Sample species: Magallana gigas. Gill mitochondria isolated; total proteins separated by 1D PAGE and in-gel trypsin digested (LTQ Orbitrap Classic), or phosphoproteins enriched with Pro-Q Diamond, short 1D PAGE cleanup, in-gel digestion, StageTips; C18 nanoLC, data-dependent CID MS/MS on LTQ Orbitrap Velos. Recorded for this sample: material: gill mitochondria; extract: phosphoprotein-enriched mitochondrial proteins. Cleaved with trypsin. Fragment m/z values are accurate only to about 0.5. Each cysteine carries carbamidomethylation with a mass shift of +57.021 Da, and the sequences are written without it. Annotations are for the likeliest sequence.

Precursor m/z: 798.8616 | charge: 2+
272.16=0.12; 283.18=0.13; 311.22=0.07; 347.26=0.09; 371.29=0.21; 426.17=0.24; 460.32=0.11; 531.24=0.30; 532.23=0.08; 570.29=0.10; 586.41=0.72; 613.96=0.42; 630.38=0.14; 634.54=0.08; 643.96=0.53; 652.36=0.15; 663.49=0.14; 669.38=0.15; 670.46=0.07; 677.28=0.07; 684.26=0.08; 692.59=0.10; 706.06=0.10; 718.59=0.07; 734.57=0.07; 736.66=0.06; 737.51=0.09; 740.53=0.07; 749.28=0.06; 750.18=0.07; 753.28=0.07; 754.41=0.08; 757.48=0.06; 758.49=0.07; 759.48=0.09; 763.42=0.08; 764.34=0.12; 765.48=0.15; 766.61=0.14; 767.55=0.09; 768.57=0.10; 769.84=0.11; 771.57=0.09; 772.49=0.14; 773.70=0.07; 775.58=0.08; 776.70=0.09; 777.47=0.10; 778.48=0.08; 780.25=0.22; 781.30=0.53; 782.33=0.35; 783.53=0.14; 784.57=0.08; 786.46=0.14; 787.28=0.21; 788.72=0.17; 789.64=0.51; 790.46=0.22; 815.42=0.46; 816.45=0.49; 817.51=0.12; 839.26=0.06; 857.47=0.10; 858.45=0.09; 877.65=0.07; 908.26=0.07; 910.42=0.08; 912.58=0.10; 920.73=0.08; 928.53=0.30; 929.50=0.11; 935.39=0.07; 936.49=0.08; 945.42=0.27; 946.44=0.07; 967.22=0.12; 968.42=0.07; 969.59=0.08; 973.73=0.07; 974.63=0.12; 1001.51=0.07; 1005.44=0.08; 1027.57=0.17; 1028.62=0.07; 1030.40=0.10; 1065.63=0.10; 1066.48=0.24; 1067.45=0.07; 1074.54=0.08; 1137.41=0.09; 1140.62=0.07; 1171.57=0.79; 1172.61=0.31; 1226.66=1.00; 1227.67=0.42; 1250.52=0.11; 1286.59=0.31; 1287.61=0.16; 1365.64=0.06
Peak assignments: 347.26 y(3) +DGR, 460.32 y(4) +L, 531.24 y(5) +A, 630.38 y(6) +V, 759.48 y(7) +E, 816.45 y(8) +G, 945.42 y(9) +E, 1074.54 y(10) +E, 1171.57 y(11) +P, 586.41 y(11)++, 1286.59 y(12) +D, 643.96 y(12)++, 311.22 b(2) +FY, 426.17 b(3) +D, 652.36 b(5) +PE, 781.30 b(6) +E, 967.22 b(8) +GE, 1066.48 b(9) +V, 1137.41 b(10) +A, 1250.52 b(11) +L, 1365.64 b(12) +D, 763.42 b(6)-H2O, 283.18 a(2), 753.28 a(6), 789.64 p-H2O++, 532.23 y(5) iso1, 817.51 y(8) iso1, 946.44 y(9) iso1, 968.42 b(8) iso1, 1067.45 b(9) iso1, 1172.61 y(11) iso1, 1287.61 y(12) iso1
Proposed sequence: FYDPEEGEVALDGR
Confidence in the match: 99%
PTMs: none
Molecular formula: C70H101N17O26
Theoretical neutral mass: 1595.7104 Da
Explained intensity: 44%
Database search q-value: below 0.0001
Measured neutral mass: 1595.709 Da
Order not fixed by the main ion series: F1-Y2, G13-R14